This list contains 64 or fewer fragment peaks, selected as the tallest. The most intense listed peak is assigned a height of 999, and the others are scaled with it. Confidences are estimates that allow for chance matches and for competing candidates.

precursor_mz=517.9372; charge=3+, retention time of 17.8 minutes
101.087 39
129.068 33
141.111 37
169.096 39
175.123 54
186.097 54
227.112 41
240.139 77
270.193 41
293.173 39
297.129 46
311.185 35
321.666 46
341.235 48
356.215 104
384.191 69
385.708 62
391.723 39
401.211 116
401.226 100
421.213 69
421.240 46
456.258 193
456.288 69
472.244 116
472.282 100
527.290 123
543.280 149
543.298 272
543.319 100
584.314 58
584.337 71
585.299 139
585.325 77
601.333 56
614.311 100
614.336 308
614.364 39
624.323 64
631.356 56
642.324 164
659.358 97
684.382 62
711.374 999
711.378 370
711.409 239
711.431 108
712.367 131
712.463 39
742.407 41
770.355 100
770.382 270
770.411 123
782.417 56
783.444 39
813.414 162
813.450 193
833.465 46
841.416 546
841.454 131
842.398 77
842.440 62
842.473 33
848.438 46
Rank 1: RLADEGQAPAAAPER
Conf.: very strong, 99%
Molecular formula: C64H106N22O23
Matched intensity: 42%
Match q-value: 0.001
Precursor neutral mass: 1550.790 Da
Order not shown by the fragments: R1-L2, P13-E14
Matched peaks:
101.087 39 unassigned
129.068 33 unassigned
141.111 37 unassigned
169.096 39 unassigned
175.123 54 y1
186.097 54 unassigned
227.112 41 unassigned
240.139 77 internal APA
270.193 41 b2
293.173 39 unassigned
297.129 46 unassigned
311.185 35 unassigned
321.666 46 b6++
341.235 48 b3
356.215 104 unassigned
384.191 69 y3-NH3
385.708 62 unassigned
391.723 39 y8++
401.211 116 y3
401.226 100 unassigned
421.213 69 b8++
421.240 46 unassigned
456.258 193 b4
456.288 69 unassigned
472.244 116 y4
472.282 100 unassigned
527.290 123 unassigned
543.280 149 y5
543.298 272 unassigned
543.319 100 unassigned
584.314 58 unassigned
584.337 71 unassigned
585.299 139 b5
585.325 77 unassigned
601.333 56 unassigned
614.311 100 unassigned
614.336 308 y6
614.364 39 unassigned
624.323 64 b6-H2O
631.356 56 unassigned
642.324 164 b6
659.358 97 unassigned
684.382 62 unassigned
711.374 999 unassigned
711.378 370 y7
711.409 239 unassigned
711.431 108 unassigned
712.367 131 unassigned
712.463 39 unassigned
742.407 41 unassigned
770.355 100 unassigned
770.382 270 b7
770.411 123 unassigned
782.417 56 y8
783.444 39 unassigned
813.414 162 a8
813.450 193 unassigned
833.465 46 unassigned
841.416 546 b8
841.454 131 unassigned
842.398 77 unassigned
842.440 62 unassigned
842.473 33 unassigned
848.438 46 unassigned

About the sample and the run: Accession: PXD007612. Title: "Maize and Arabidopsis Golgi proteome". The study's record names Arabidopsis thaliana and Zea mays. The peptides come from proteins digested with trypsin. Instrument: TripleTOF 5600.